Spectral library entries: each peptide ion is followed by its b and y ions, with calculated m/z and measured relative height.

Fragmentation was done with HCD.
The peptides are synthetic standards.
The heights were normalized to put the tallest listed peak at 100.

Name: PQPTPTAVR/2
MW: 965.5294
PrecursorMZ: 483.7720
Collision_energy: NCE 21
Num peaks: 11
175.119 1 y1
226.119 62 b2
272.166 1 y5^2
371.216 4 y7^2
424.219 1 b4
435.246 2 y8^2
543.325 3 y5
644.373 1 y6
741.425 100 y7
792.425 1 b8
869.484 1 y8

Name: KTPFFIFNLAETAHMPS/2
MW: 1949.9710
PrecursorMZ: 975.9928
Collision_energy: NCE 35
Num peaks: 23
106.050 5 y1
203.103 100 y2
230.150 22 b2
334.143 37 y3
471.202 27 y4
498.271 8 b8^2
542.239 9 y5
554.813 10 b9^2
590.332 10 b10^2
621.340 7 b5
643.287 12 y6
705.377 10 b12^2
734.424 10 b6
809.425 24 b14^2
843.367 10 y8
861.421 8 y15^2
881.492 7 b7
995.535 12 b8
1070.494 7 y10
1108.619 16 b9
1179.656 10 b10
1217.562 14 y11
1480.783 9 b13

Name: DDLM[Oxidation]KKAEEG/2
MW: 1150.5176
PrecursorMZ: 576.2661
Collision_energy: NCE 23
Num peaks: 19
205.082 10 y2
231.061 8 b2
334.124 6 y3
344.145 11 b3
404.697 8 y7^2
405.162 3 y4
461.239 100 y8^2
474.229 25 b8^2
491.181 10 b4
518.753 69 y9^2
533.257 12 y5
538.750 81 b9^2
619.276 2 b5
661.352 12 y6
747.371 5 b6
808.387 9 y7
818.408 5 b7
921.471 2 y8
947.450 10 b8

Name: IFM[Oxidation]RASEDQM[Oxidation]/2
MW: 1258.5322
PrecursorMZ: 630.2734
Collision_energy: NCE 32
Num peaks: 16
166.053 100 y1
261.160 13 b2
294.112 10 y2
408.195 2 b3
409.139 7 y3
426.208 2 b7^2
483.721 7 b8^2
564.296 10 b4
625.213 3 y5
635.333 12 b5
722.365 14 b6
851.408 26 b7
966.435 72 b8
999.387 16 y8
1094.494 35 b9
1146.455 10 y9

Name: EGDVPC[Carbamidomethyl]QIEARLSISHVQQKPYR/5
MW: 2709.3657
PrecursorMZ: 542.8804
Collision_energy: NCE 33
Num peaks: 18
175.119 43 y1
218.121 8 y3^2
302.098 49 b3
338.182 10 y2
401.167 9 b4
435.235 61 y3
459.761 40 y7^2
561.653 82 y14^3
563.330 14 y4
571.807 23 y9^2
604.667 50 y15^3
642.362 87 y16^3
685.048 73 y17^3
691.389 45 y5
738.392 100 y18^3
770.743 17 y19^3
819.447 45 y6
918.516 13 y7

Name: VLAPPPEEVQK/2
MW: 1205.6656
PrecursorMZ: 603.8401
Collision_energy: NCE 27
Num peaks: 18
147.113 1 y1
213.160 22 b2
275.171 1 y2
284.197 8 b3
365.193 2 y6^2
374.240 1 y3
381.250 1 b4
413.719 14 y7^2
462.245 100 y8^2
478.302 1 b5
497.764 11 y9^2
503.282 1 y4
632.325 1 y5
729.378 6 y6
826.430 23 y7
923.483 29 y8
994.520 12 y9
1107.604 1 y10

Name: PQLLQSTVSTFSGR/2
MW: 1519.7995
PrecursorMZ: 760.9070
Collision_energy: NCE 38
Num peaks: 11
175.119 89 y1
226.119 100 b2
339.203 43 b3
466.241 9 y4
567.289 9 y5
654.321 14 y6
854.437 18 y8
941.469 27 y9
1069.527 34 y10
1182.611 28 y11
1295.695 22 y12

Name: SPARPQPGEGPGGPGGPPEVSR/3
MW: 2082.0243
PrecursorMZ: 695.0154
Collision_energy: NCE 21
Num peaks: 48
185.092 1 b2
256.129 1 b3
262.151 9 y2
342.687 20 y6^2
361.219 3 y3
367.701 2 b7^2
371.198 2 y7^2
396.212 2 b8^2
412.230 11 b4
448.235 100 y9^2
460.733 9 b9^2
476.746 22 y10^2
489.244 14 b10^2
490.262 2 y4
537.770 9 b11^2
553.783 59 y12^2
566.281 20 b12^2
582.294 54 y13^2
587.315 5 y5
594.791 98 b13^2
637.342 32 b6
643.318 9 b14^2
646.815 4 y14^2
671.829 16 b15^2
684.367 47 y6
700.339 58 b16^2
723.852 50 y16^2
741.389 15 y7
748.866 5 b17^2
791.416 3 b8
797.392 1 b18^2
798.410 9 y8
836.408 16 y18^2
861.913 5 b19^2
895.463 63 y9
911.448 7 b20^2
914.458 2 y19^2
920.458 27 b9
949.977 2 y20^2
952.485 9 y10
954.964 2 b21^2
977.480 29 b10
1009.506 7 y11
1106.559 6 y12
1131.554 8 b12
1163.580 4 y13
1188.576 32 b13
1399.671 6 b16

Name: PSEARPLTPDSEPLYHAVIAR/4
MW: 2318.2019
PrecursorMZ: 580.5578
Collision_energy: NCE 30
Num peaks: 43
175.119 9 y1
185.092 22 b2
246.156 4 y2
271.140 3 b5^2
314.135 5 b3
319.666 2 b6^2
333.706 39 y6^2
347.206 2 y9^3
359.240 8 y3
376.208 9 b7^2
415.238 18 y7^2
426.732 34 b8^2
458.309 27 y4
471.780 2 y8^2
489.925 40 y13^3
520.306 75 y9^2
523.607 3 y14^3
529.346 57 y5
532.772 12 b10^2
541.273 7 b5
584.827 5 y10^2
597.628 8 b16^3
621.307 5 b17^3
628.343 18 y11^2
640.810 35 b12^2
645.686 3 y17^3
666.405 40 y6
669.365 20 y18^3
685.857 8 y12^2
689.336 15 b13^2
712.380 39 y19^3
734.383 32 y13^2
741.390 100 y20^3
745.878 10 b14^2
751.410 15 b7
784.907 3 y14^2
827.410 5 b15^2
829.468 20 y7
852.457 17 b8
942.552 5 y8
1039.605 18 y9
1064.537 4 b10
1280.612 5 b12

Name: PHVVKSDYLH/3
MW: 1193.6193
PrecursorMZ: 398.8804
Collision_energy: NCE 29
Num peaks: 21
156.077 100 y1
235.119 70 b2
269.161 14 y2
317.645 3 y5^2
324.695 2 b6^2
334.187 22 b3
381.693 13 y6^2
431.227 7 y7^2
432.224 14 y3
433.256 8 b4
463.740 2 b8^2
480.761 13 y8^2
520.282 1 b9^2
547.251 11 y4
549.291 22 y9^2
561.351 1 b5
634.283 23 y5
762.378 13 y6
861.446 11 y7
926.473 1 b8
960.515 3 y8

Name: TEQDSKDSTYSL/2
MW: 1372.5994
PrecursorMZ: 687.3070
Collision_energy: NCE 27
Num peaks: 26
132.102 18 y1
219.134 100 y2
231.098 58 b2
359.156 11 b3
382.197 12 y3
446.188 2 b8^2
474.183 9 b4
483.245 2 y4
496.712 4 b9^2
561.215 8 b5
572.262 20 y10^2
578.244 8 b10^2
621.760 13 b11^2
636.783 1 y11^2
685.304 1 y6
689.310 3 b6
804.337 6 b7
813.399 6 y7
891.369 9 b8
900.431 17 y8
992.417 31 b9
1015.458 32 y9
1143.516 34 y10
1155.480 32 b10
1242.512 5 b11
1272.559 1 y11

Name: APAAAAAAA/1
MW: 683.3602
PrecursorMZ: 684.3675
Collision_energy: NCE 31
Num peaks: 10
161.092 2 y2
169.097 17 b2
232.129 2 y3
240.134 61 b3
311.171 78 b4
382.208 89 b5
453.246 100 b6
524.283 67 b7
595.320 18 b8
613.330 3 y8